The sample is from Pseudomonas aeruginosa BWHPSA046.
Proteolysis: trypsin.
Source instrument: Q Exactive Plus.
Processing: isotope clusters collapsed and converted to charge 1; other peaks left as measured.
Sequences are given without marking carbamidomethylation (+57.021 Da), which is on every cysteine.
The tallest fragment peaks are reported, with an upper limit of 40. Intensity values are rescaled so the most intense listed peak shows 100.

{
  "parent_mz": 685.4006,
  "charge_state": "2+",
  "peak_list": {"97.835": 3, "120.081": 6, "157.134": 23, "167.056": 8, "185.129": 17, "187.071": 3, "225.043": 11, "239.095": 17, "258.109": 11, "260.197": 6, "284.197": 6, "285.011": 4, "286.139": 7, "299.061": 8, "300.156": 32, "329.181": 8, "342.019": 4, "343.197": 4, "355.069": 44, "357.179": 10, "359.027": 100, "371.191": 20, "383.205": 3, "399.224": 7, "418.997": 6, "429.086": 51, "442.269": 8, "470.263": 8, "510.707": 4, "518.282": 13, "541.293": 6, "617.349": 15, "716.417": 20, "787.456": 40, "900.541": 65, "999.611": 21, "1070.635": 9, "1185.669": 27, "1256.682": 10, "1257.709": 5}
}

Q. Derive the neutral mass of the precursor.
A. Using (m/z − 1.00728) × 2, the mass is 1368.787 Da.

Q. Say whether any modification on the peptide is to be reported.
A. No reportable modification.

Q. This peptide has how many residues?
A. Residues: 13.

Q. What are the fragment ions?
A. 260.197 y2; 518.282 y4; 617.349 y5; 716.417 y6; 787.456 y7; 900.541 y8; 999.611 y9; 1070.635 y10; 1185.669 y11; 185.129 b2; 300.156 b3; 371.191 b4; 470.263 b5; 157.134 a2; 343.197 a4; 442.269 a5; 187.071 AD internal; 258.109 ADA internal; 284.197 AVL internal; 286.139 DAV internal; 357.179 ADAV internal; 399.224 DAVL internal

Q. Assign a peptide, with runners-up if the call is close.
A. IADAVLAVVEELK
Assignment confidence: secure, 99%
Next best: n/a